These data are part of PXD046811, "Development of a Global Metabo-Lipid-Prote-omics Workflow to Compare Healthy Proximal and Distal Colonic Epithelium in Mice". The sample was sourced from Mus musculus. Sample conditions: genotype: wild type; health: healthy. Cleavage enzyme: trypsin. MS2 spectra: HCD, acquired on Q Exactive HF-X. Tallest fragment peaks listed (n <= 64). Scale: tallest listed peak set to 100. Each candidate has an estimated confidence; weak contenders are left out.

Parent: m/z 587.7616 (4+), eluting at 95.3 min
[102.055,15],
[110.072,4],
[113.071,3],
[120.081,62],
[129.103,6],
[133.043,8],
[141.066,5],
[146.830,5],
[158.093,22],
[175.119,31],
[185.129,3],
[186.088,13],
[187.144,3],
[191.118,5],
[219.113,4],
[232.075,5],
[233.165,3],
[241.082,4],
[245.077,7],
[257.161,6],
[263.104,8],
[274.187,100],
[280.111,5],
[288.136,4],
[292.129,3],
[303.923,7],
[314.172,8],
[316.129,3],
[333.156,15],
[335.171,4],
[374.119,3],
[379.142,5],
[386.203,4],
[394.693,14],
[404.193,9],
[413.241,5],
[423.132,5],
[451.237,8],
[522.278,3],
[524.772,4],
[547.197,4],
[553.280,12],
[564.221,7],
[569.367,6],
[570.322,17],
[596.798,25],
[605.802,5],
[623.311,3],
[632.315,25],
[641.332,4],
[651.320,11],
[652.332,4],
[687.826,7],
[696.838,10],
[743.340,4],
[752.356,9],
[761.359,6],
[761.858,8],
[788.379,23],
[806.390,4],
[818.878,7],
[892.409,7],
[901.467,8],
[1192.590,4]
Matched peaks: no assignments
Candidate: none found
Neutral mass: 2347.017 Da